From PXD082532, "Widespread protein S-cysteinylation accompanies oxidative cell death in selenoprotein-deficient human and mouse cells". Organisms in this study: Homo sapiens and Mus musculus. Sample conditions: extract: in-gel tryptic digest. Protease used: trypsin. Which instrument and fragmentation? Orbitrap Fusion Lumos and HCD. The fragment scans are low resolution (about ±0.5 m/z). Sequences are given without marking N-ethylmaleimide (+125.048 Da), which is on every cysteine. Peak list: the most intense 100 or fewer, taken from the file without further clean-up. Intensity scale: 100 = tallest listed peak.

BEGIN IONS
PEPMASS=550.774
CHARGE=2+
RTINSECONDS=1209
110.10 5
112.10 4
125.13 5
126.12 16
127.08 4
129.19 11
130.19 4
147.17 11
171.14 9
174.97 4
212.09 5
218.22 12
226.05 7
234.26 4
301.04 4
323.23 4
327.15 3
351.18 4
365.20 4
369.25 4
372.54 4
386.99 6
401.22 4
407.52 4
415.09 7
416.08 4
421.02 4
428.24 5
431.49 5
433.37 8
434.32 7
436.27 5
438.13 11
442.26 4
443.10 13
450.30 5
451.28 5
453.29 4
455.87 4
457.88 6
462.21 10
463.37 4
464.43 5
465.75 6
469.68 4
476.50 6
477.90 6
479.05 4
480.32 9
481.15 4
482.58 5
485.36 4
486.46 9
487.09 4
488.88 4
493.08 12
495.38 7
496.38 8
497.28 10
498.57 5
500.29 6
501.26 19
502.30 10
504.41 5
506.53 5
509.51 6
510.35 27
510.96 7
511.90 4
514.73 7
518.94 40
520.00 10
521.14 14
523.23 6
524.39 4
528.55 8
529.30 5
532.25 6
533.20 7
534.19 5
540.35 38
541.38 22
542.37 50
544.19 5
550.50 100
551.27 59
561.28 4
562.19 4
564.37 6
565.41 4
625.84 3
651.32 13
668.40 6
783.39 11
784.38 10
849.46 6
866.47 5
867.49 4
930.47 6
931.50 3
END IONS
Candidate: (ac)-KM(ox)DQPPQAK, probability 90%
PTMs: acetylation on the N-terminus and oxidation on M2
Share of listed intensity explained: 12%
Bond coverage: 6 of 8
Source protein: Heat shock 70 kDa protein 4 (HSPA4, P34932)
Species: Homo sapiens
Observed mass: 1099.533 Da
Annotated peaks:
147.17: y1
171.14: b1
218.22: y2
442.26: b7++
465.75: y8++
540.35: y5
544.19: b4-NH3
561.28: b4
668.40: y6
783.39: y7
930.47: y8
931.50: y8 iso1